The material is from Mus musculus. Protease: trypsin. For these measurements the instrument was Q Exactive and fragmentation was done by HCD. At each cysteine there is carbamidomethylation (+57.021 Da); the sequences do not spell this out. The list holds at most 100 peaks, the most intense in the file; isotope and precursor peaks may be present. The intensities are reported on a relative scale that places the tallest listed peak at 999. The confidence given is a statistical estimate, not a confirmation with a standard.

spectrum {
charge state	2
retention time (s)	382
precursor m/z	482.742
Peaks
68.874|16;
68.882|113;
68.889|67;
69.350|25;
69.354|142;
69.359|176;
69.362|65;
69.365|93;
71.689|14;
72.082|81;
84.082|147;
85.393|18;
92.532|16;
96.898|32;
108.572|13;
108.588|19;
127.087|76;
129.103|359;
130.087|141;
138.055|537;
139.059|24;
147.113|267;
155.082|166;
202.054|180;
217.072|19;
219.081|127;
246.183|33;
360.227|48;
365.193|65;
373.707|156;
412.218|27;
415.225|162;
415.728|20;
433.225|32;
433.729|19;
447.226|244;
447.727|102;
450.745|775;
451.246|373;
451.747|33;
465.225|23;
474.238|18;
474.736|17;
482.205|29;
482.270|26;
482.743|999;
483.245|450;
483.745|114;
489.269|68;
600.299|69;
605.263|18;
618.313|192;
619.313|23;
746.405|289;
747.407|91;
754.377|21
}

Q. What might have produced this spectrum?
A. AM(ox)KEENVK (confident, 99%)

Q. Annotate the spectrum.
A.
m/z 147.113: y1
m/z 246.183: y2
m/z 360.227: y3
m/z 489.269: y4
m/z 618.313: y5
m/z 746.405: y6
m/z 373.707: y6++
m/z 447.226: y7++
m/z 219.081: b2
m/z 605.263: b5
m/z 129.103: y1-H2O
m/z 130.087: y1-NH3
m/z 600.299: y5-H2O
m/z 365.193: y6-NH3++
m/z 415.225: y7-CH4SO++
m/z 155.082: b2-CH4SO
m/z 412.218: b4-CH4SO
m/z 754.377: b7-CH4SO
m/z 450.745: precursor-CH4SO++
m/z 482.743: precursor++
m/z 72.082: immonium V
m/z 84.082: immonium K-NH3
m/z 415.728: y7-CH4SO++ iso1
m/z 447.727: y7++ iso1
m/z 451.246: precursor-CH4SO++ iso1
m/z 451.747: precursor-CH4SO++ iso2
m/z 483.245: precursor++ iso1
m/z 483.745: precursor++ iso2
m/z 619.313: y5 iso1
m/z 747.407: y6 iso1

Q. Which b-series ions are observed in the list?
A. b2 and b5.

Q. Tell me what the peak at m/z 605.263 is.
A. m/z 605.263 represents b5, namely the first 5 residues (AMKEE), charge 1+.

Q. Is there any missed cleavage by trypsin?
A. 1, C-terminal to K3.